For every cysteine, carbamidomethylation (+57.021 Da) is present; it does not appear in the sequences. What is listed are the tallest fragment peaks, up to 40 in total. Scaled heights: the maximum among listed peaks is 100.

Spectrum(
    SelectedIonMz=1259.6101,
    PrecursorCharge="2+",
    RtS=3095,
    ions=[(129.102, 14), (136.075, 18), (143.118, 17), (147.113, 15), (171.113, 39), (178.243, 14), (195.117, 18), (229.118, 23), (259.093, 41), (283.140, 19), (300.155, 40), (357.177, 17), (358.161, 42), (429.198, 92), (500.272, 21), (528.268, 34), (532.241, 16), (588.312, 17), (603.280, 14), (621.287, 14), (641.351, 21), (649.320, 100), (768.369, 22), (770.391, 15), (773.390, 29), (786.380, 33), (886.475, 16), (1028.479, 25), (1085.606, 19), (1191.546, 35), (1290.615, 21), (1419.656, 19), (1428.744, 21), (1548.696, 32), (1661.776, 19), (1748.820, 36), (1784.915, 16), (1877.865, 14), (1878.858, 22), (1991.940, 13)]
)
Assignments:
ion	m/z
y5	649.320
b4	429.198
int(VEE)	358.161
int(EE)	259.093
b3	300.155
b2	171.113
y14	1748.820
y9	1191.546
b5	528.268
y6	786.380
y12	1548.696
y8	1028.479
int(VE)	229.118
y15 M+1	1878.858
y6-H2O	768.369
a5	500.272
b6	641.351
y10	1290.615
y11	1419.656
y13	1661.776
immonium Y	136.075
a2	143.118
y1	147.113
b7	770.391
y1-H2O	129.102
y15	1877.865
Interpretation: AVEEVLESIEEVYNQHPEFEK - very likely
Modified residues: none | Precursor error: +5.8 ppm | Share of listed intensity explained: 77% | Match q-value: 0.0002 | Measured neutral mass: 2517.206 Da | Termini: one end was not made by the enzyme | Stretches of unproven order: A1-V2, N14-Q15, P17-E20

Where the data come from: Sample from Prevotella intermedia ATCC 25611 = DSM 20706. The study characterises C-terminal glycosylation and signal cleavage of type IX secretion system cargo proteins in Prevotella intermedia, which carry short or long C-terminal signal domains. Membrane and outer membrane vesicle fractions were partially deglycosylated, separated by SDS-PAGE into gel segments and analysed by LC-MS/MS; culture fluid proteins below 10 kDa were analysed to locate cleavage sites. Enzyme used for proteolysis: trypsin. MS used: Orbitrap Fusion Lumos.